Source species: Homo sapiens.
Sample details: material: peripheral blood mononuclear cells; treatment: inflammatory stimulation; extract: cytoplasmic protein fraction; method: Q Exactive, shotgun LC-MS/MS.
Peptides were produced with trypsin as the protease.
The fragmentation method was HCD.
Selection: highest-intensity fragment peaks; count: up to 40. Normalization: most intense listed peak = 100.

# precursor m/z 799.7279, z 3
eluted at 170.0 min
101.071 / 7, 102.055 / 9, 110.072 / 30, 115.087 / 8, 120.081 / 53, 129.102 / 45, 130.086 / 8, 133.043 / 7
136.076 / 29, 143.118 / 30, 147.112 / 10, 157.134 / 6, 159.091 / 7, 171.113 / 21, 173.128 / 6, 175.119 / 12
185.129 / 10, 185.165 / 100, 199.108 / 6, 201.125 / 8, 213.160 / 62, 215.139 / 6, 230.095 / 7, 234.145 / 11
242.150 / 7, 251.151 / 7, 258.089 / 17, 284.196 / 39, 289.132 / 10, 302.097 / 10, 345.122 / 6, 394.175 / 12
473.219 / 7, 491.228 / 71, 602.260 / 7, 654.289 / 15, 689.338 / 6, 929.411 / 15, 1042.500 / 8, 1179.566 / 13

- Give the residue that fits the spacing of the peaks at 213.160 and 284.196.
  The difference is 71.036, which corresponds to alanine (A), residue mass 71.037.

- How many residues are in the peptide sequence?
  The peptide is 20 residues long.

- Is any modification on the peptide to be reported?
  Yes. What should be reported: carbamidomethylation on C9 and carbamidomethylation on C18.

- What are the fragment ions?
  185.165 (a2); 491.228 (y4); 213.160 (b2); 120.081 (imm. F); 129.102 (y1-H2O); 284.196 (b3); 143.118 (AV-CO internal); 110.072 (imm. H); 136.076 (imm. Y); 171.113 (AV internal); 258.089 (PC[Carbamidomethyl] internal); 654.289 (y5); 929.411 (y7); 1179.566 (y9); 394.175 (y3); 234.145 (y2); 302.097 (ADD internal); 147.112 (y1); 185.129 (IA internal); 289.132 (C[Carbamidomethyl]K internal); 130.086 (y1-NH3); 1042.500 (y8); 101.071 (imm. Q); 242.150 (AVA internal); 133.043 (imm. C(cam)); 473.219 (y4-H2O); 251.151 (HL internal); 230.095 (PC[Carbamidomethyl]-CO internal); 157.134 (IA-CO internal); 345.122 (PC[Carbamidomethyl]S internal)

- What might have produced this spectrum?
  VIAVADDFC[Carbamidomethyl]KVHLFQYPC[Carbamidomethyl]SK (confident, 99%)

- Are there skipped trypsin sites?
  n = 1; after K10.

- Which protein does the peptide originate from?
  Echinoderm microtubule-associated protein-like 4 (EML4, Q9HC35), residues 803 to 822.

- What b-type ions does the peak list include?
  b2 and b3.

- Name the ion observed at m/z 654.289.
  m/z 654.289 is assigned as y5, that is, the last 5 residues (YPCSK), charge 1+.